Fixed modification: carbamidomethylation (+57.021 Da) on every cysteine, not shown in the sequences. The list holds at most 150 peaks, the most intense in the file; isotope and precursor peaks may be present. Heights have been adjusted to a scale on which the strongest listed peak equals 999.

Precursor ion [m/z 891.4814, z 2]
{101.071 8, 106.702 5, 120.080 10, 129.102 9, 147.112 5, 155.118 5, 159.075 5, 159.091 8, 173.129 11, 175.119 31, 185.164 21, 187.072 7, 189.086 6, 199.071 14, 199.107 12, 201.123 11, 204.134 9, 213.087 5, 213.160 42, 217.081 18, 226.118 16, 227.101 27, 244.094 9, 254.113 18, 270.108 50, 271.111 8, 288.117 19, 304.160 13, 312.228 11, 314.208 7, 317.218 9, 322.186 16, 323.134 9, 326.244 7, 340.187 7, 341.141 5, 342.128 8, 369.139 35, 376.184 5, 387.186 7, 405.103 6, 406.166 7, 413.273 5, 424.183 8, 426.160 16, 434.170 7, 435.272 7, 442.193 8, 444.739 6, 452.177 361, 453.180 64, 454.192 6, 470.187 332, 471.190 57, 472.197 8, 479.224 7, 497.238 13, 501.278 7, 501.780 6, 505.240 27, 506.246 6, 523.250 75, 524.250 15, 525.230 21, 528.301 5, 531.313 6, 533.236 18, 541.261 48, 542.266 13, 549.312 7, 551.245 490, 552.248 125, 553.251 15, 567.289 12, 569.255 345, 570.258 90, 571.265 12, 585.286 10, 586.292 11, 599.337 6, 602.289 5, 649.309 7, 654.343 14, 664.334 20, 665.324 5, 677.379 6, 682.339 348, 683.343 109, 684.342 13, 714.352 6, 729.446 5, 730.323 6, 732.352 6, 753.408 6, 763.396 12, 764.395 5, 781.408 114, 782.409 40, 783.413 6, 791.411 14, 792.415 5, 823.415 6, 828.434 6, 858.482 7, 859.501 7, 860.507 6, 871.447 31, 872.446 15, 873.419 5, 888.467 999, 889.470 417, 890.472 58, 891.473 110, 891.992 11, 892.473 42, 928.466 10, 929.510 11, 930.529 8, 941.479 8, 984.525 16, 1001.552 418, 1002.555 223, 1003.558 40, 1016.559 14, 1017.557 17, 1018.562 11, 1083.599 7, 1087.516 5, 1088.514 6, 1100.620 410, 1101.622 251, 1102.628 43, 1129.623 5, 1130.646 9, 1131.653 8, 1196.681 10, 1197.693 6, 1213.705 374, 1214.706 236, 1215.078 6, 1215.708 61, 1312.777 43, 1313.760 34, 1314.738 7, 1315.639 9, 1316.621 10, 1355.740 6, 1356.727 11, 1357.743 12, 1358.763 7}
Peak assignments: 175.12 -> y1; 322.19 -> y2; 435.27 -> y3; 549.31 -> y4; 677.38 -> y5; 791.41 -> y6; 888.47 -> y7; 1001.55 -> y8; 501.28 -> y8^2+; 1100.62 -> y9; 1213.71 -> y10; 1312.78 -> y11; 254.11 -> b3; 369.14 -> b4; 470.19 -> b5; 569.26 -> b6; 682.34 -> b7; 781.41 -> b8; 871.45 -> y7-NH3; 984.53 -> y8-NH3; 1083.60 -> y9-NH3; 1196.68 -> y10-NH3; 452.18 -> b5-H2O; 551.25 -> b6-H2O; 664.33 -> b7-H2O; 763.40 -> b8-H2O; 226.12 -> a3; 442.19 -> a5; 541.26 -> a6; 654.34 -> a7; 753.41 -> a8; 159.08 -> internal-AD-CO; 173.13 -> internal-TV-CO; 185.16 -> internal-VI-CO; 187.07 -> internal-AD; 189.09 -> internal-DT-CO; 199.07 -> internal-DT-H2O; 201.12 -> internal-TV; 213.16 -> internal-VI; 217.08 -> internal-DT; 270.11 -> internal-ADT-H2O; 288.12 -> internal-ADT; 312.23 -> internal-VIV; 314.21 -> internal-TVI; 326.24 -> internal-IVI; 387.19 -> internal-ADTV; 413.27 -> internal-TVIV; 567.29 -> internal-PNQNL; 714.35 -> internal-PNQNLF; 101.07 -> imm. Q; 120.08 -> imm. F; 271.11 -> internal-ADT-H2O 13C; 453.18 -> b5-H2O 13C; 471.19 -> b5 13C; 472.20 -> b5 13C2; 501.78 -> y8^2+ 13C; 542.27 -> a6 13C; 552.25 -> b6-H2O 13C; 553.25 -> b6-H2O 13C2; 570.26 -> b6 13C; 571.27 -> b6 13C2; 683.34 -> b7 13C; 684.34 -> b7 13C2; 764.40 -> b8-H2O 13C; 782.41 -> b8 13C; 783.41 -> b8 13C2; 792.42 -> y6 13C; 872.45 -> y7-NH3 13C; 889.47 -> y7 13C; 890.47 -> y7 13C2; 1002.56 -> y8 13C; 1003.56 -> y8 13C2; 1101.62 -> y9 13C; 1102.63 -> y9 13C2; 1197.69 -> y10-NH3 13C; 1214.71 -> y10 13C; 1215.71 -> y10 13C2
Best hit: [Gln->pyro-Glu]-QAADTVIVIPNQNLFR
Confidence: very high
Formula: C80H128N22O24
Calculated mass: 1780.9472 Da
Precursor error: +0.6 ppm
Matched intensity: 89%
Cleavages seen: 13 of 15
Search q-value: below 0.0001
Order not fixed by the main ion series: Q1-A3

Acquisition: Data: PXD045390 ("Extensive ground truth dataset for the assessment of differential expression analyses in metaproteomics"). FASP (pure cultures, matrix 1) or S-Trap (matrices 2, 3) lysis and tryptic digestion, C18 desalting; peptides mixed at defined ratios; 1 µg on 75 cm C18 nanoLC, 140 min gradient, Orbitrap Exploris 480 DDA top15. Digestion was done with trypsin. Instrument and fragmentation method: Orbitrap Exploris 480, HCD.